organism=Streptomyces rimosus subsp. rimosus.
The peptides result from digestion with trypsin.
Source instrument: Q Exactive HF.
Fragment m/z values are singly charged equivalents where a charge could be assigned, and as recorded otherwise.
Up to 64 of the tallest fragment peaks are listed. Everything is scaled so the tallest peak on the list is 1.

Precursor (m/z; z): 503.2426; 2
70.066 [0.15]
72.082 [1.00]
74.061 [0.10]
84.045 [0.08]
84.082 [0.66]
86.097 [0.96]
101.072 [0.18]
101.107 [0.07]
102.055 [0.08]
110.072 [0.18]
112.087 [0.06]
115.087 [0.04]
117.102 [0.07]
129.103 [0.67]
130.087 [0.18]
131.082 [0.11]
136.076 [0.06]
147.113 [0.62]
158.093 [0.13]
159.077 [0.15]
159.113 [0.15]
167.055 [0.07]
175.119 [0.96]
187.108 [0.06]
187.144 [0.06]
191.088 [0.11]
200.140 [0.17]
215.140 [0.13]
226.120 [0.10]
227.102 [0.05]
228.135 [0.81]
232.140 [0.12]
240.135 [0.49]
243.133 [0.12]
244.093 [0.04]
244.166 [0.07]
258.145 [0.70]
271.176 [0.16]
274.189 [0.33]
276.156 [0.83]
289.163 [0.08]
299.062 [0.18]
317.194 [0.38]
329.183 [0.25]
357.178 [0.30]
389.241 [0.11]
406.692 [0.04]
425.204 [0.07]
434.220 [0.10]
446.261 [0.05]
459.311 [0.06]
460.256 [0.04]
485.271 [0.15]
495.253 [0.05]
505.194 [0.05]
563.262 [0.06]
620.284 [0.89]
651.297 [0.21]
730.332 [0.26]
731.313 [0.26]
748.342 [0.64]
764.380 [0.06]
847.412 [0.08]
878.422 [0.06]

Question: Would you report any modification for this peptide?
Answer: Yes, this peptide has carbamidomethylation on C7.

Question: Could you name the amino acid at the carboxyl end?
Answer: R, that is, arginine.

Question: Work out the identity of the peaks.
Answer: 72.082 (immonium V), 84.045 (immonium E-H2O), 101.072 (immonium Q), 102.055 (immonium E), 112.087 (immonium R-NH3), 131.082 (a(2)), 158.093 (y(1)-NH3), 159.077 (b(2)), 175.119 (y(1)), 240.135 (b(3)-H2O), 258.145 (b(3)), 274.189 (y(2)), 434.220 (y(3)), 563.262 (y(4)), 620.284 (y(5)), 730.332 (y(6)-H2O), 731.313 (y(6)-NH3), 748.342 (y(6)), 847.412 (y(7))

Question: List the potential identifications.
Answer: ASVQGEC[Carbamidomethyl]VR, probability 99%

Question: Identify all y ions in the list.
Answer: y1, y2, y3, y4, y5, y6 and y7.

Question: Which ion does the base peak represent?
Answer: m/z 72.082: immonium V, the immonium ion of valine.

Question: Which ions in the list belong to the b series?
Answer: b2 and b3.

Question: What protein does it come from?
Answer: DUF177 domain-containing protein (SRIMR7_11270, A0ABY3YZK4), residues 61 to 69.